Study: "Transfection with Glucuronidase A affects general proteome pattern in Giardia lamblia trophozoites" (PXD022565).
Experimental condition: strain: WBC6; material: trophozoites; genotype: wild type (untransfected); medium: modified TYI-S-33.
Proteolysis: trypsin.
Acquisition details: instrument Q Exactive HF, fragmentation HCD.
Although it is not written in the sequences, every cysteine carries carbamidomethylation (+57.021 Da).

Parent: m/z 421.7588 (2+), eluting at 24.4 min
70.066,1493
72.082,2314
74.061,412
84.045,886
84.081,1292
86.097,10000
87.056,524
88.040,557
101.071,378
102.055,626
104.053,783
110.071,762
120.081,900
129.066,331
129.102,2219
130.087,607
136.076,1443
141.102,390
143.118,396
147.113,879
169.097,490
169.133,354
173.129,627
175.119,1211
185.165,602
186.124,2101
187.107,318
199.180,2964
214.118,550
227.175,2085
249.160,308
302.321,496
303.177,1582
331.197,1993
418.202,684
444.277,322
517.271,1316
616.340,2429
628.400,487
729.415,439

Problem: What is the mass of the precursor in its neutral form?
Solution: (m/z − 1.00728) × 2 = 841.503 Da.

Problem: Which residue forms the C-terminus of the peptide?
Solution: R = arginine.

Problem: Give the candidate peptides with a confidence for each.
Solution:
1. ILVVDAGR, confident

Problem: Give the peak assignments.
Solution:
m/z 72.08: V immonium
m/z 86.10: L/I immonium
m/z 88.04: D immonium
m/z 101.07: int. AG-CO
m/z 129.07: int. AG
m/z 175.12: y1
m/z 199.18: a2
m/z 227.18: b2
m/z 303.18: y3
m/z 418.20: y4
m/z 517.27: y5
m/z 616.34: y6

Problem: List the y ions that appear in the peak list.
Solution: y1, y3, y4, y5 and y6.

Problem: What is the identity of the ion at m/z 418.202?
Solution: You are looking at y4 at m/z 418.202, which corresponds to the last 4 residues (DAGR), charge 1+.

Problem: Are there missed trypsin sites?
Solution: Zero missed sites.